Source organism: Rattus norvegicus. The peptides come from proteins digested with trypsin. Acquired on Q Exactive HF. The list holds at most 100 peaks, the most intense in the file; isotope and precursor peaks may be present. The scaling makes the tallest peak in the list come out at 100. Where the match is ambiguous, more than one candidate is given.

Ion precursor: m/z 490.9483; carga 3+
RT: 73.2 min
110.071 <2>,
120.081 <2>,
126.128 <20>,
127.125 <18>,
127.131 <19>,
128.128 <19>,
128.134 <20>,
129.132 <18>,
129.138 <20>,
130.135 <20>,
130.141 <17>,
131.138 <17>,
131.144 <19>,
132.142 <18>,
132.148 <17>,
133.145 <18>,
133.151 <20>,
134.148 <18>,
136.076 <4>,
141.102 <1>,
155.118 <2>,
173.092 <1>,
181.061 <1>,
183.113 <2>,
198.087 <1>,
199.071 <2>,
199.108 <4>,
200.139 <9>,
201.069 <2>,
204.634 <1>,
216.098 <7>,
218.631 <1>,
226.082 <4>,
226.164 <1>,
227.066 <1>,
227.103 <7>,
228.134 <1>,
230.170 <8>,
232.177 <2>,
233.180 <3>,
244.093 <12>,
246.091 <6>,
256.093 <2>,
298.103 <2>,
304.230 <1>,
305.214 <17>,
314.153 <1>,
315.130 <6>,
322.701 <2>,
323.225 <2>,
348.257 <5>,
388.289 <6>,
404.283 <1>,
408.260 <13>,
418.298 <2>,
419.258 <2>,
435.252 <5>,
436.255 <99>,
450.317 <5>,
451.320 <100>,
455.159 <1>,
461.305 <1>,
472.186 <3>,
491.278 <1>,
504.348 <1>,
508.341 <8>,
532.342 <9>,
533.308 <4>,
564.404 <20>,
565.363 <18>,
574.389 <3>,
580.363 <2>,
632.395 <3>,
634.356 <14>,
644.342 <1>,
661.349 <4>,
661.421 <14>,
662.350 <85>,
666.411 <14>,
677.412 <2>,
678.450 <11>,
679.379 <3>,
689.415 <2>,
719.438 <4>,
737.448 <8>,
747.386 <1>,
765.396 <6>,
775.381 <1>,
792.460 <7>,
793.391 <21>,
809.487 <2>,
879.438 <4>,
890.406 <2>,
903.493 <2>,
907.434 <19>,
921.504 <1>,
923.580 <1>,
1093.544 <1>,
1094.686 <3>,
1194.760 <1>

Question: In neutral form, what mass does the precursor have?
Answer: Multiplying (m/z − 1.00728) by 3 gives a neutral mass of 1469.823 Da.

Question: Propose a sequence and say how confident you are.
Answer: [+304.2071]-MPEMNIK[+304.2071]
Chance of being right: 99%

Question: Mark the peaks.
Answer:
451.320	y1+
226.164	y1++
564.404	y2+
678.450	y3+
809.487	y4+
436.255	b1+
533.308	b2+
662.350	b3+
793.391	b4+
907.434	b5+
661.421	y3-NH3+
792.460	y4-NH3+
921.504	y5-NH3+
644.342	b3-H2O+
775.381	b4-H2O+
890.406	b5-NH3+
408.260	a1+
634.356	a3+
765.396	a4+
879.438	a5+
199.108	int PE-CO
200.139	int NI-CO
227.103	int PE
228.134	int NI
246.091	int MN
472.186	int PEMN
305.214	tag ion
126.128	reporter
127.125	reporter
127.131	reporter
128.128	reporter
128.134	reporter
129.132	reporter
129.138	reporter
130.135	reporter
130.141	reporter
131.138	reporter
131.144	reporter
132.142	reporter
132.148	reporter
133.145	reporter
133.151	reporter
134.148	reporter